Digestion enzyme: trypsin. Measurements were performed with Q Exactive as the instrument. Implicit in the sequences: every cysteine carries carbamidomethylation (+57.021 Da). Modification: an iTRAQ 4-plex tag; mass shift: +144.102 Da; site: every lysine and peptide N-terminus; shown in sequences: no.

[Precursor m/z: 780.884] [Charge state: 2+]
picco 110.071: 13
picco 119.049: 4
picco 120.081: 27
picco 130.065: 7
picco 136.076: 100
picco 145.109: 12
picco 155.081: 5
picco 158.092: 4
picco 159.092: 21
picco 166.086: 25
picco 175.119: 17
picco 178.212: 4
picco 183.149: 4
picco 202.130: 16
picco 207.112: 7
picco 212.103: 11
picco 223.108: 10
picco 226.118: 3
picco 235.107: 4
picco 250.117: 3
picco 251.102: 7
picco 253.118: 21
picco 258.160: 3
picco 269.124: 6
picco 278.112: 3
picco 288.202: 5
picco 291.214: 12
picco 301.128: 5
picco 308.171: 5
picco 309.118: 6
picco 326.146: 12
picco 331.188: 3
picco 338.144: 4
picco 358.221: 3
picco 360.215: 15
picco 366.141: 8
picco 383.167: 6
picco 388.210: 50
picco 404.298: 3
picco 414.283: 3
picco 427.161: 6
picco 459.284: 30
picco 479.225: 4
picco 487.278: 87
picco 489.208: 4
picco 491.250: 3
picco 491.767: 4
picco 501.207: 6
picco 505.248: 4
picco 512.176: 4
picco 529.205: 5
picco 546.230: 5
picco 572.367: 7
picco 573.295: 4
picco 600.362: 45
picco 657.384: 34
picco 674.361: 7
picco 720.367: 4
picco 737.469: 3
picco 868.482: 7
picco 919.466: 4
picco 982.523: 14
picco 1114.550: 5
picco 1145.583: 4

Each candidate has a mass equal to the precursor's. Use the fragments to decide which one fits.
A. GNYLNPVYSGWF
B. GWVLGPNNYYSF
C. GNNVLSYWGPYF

B, that is, GWVLGPNNYYSF. Tally of matched b and y ions: 2 for A, 10 for B and 2 for C.

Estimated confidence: confident, 99%
Ion assignments: immonium F 120.081, immonium Y 136.076, tag ion 145.109, internal GP 155.081, immonium W 159.092, y1 166.086, b1 202.130, internal PN 212.103, internal YS-CO 223.108, y2-H2O 235.107, internal NY-CO 250.117, internal YS 251.102, y2 253.118, internal GPN 269.124, internal NY 278.112, internal PNN 326.146, a2 360.215, internal GPNN 383.167, b2 388.210, a3 459.284, b3 487.278, internal PNNY 489.208, a4 572.367, b4 600.362, b5 657.384, b7 868.482, b8 982.523, b9 1145.583